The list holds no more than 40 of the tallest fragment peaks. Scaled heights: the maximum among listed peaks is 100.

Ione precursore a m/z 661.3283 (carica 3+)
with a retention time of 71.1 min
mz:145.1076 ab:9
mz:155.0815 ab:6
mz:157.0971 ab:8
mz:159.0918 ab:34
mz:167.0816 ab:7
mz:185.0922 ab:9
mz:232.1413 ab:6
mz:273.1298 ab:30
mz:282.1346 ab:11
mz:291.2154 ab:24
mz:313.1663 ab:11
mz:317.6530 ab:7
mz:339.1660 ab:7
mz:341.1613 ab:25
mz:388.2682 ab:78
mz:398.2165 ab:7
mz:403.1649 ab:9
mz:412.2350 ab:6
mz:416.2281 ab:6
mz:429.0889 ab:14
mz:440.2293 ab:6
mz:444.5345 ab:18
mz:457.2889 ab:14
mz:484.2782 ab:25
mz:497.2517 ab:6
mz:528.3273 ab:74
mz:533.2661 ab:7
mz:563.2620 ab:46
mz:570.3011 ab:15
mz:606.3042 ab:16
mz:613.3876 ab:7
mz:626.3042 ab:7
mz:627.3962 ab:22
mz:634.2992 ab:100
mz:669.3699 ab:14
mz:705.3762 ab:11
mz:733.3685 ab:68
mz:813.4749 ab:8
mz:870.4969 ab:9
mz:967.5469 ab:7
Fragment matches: 291.2154 is y1+ +K(+144.10) | 388.2682 is y2+ +P | 626.3042 is y4+ +AS(+79.97) | 533.2661 is y8++ | 232.1413 is b1+ +(+144.10)-S | 416.2281 is b3+ +PS | 563.2620 is b4+ +M(+15.99) | 634.2992 is b5+ +A | 733.3685 is b6+ +V | 457.2889 is y3-H3PO4+ | 528.3273 is y4-H3PO4+ | 627.3962 is y5-H3PO4+ | 813.4749 is y6-H3PO4+ | 870.4969 is y7-H3PO4+ | 967.5469 is y8-H3PO4+ | 484.2782 is y8-H3PO4++ | 398.2165 is b3-H2O+ | 570.3011 is b5-CH4SO+ | 669.3699 is b6-CH4SO+ | 606.3042 is a5+ | 705.3762 is a6+ | 155.0815 is internal-PG | 157.0971 is internal-PS-CO | 167.0816 is internal-PS-H2O | 185.0922 is internal-PS | 339.1660 is internal-PSPG | 341.1613 is internal-PGW | 403.1649 is internal-PSM(+15.99)A | 440.2293 is internal-PGWV | 159.0918 is Imm-W | 145.1076 is whole tag
ID: (+144.10)-SPSM(+15.99)AVPSPGWVAS(+79.97)PK(+144.10) (confidence 99%)
Molecular formula: C80[13C]6H137N20[15N]2O27PS; Mass error: +0.3 ppm; Intensity explained: 86%; Bond coverage: 9 of 15; Source protein: B-cell CLL/lymphoma 9-like protein (BCL9L, Q86UU0); Residues: 997-1012; Species: Homo sapiens; Measured neutral mass: 1980.963 Da; Order not fixed by the main ion series: P2-S3, P7-S8, P9-V12, A13-S14

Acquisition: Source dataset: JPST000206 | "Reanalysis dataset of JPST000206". Sample species: Homo sapiens. Sample details: strain: HCT116; material: cells; extract: IMAC phosphopeptide enrichment; itraq mix: metastatic clone (116, 117) and non-metastatic parent clone (114, 115). Proteins were proteolysed with trypsin. Spectra from LTQ Orbitrap Velos.